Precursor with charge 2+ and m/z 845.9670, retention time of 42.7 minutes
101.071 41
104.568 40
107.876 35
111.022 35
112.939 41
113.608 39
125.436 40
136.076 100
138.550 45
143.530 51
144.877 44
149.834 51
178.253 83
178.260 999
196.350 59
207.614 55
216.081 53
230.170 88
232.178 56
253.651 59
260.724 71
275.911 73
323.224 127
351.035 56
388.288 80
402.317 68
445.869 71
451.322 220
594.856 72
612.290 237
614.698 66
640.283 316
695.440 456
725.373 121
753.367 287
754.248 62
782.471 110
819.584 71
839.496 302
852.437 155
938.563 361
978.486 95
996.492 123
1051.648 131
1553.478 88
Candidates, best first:
  YGGPQHIVGSPFK(tmtpro) - 99%
Modifications: a TMTpro tag on K13
Calculated mass: 1689.9163 Da
Precursor mass error: +1.8 ppm
Explained intensity: 54%
Backbone bonds with an ion: 7 of 12
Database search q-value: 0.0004
Protein's organism: Mus musculus
Precursor neutral mass: 1689.919 Da
Identified fragments: 695.440 is y3; 938.563 is y6; 640.283 is b6; 839.496 is y5; 753.367 is b7; 612.290 is b12-NH3^2; 451.322 is y1; 852.437 is b8; 1051.648 is y7; 996.492 is b10; 725.373 is a7; 782.471 is y4; 136.076 is imm Y; 978.486 is b10-H2O; 594.856 is y8^2; 101.071 is imm Q

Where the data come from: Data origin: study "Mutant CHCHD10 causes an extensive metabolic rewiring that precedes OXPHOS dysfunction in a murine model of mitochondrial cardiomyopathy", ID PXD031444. Species sampled: Mus musculus. Conditions of this sample: material: heart. The proteins had been digested by trypsin. Acquired on Orbitrap Fusion Lumos with HCD.